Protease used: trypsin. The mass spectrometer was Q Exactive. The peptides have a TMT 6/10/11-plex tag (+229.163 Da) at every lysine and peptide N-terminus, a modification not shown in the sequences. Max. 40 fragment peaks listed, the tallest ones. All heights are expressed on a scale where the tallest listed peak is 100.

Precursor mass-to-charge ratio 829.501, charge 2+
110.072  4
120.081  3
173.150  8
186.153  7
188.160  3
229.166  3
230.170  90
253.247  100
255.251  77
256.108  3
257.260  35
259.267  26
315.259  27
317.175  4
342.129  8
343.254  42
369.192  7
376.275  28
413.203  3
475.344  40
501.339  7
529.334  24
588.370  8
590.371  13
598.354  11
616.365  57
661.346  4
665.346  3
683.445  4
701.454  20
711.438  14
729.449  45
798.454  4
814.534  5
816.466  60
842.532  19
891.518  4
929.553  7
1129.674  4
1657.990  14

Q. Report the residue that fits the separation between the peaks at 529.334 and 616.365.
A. The gap is 87.031, which matches serine (S), residue mass 87.032.

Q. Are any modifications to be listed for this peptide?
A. No, there is none to report.

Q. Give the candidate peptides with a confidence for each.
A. {"LWSLIPEDVK": "firm"}

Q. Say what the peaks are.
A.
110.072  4 n/a
120.081  3 n/a
173.150  8 n/a
186.153  7 n/a
188.160  3 n/a
229.166  3 n/a
230.170  90 cleaved tag
253.247  100 n/a
255.251  77 n/a
256.108  3 n/a
257.260  35 n/a
259.267  26 n/a
315.259  27 a1+
317.175  4 n/a
342.129  8 internal-PED
343.254  42 b1+
369.192  7 n/a
376.275  28 y1+
413.203  3 n/a
475.344  40 y2+
501.339  7 a2+
529.334  24 b2+
588.370  8 a3+
590.371  13 y3+
598.354  11 b3-H2O+
616.365  57 b3+
661.346  4 n/a
665.346  3 n/a
683.445  4 n/a
701.454  20 a4+
711.438  14 b4-H2O+
729.449  45 b4+
798.454  4 y5-H2O+
814.534  5 a5+
816.466  60 y5+
842.532  19 b5+
891.518  4 n/a
929.553  7 y6+
1129.674  4 y8+
1657.990  14 precursor+

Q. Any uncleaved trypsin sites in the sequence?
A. No missed sites.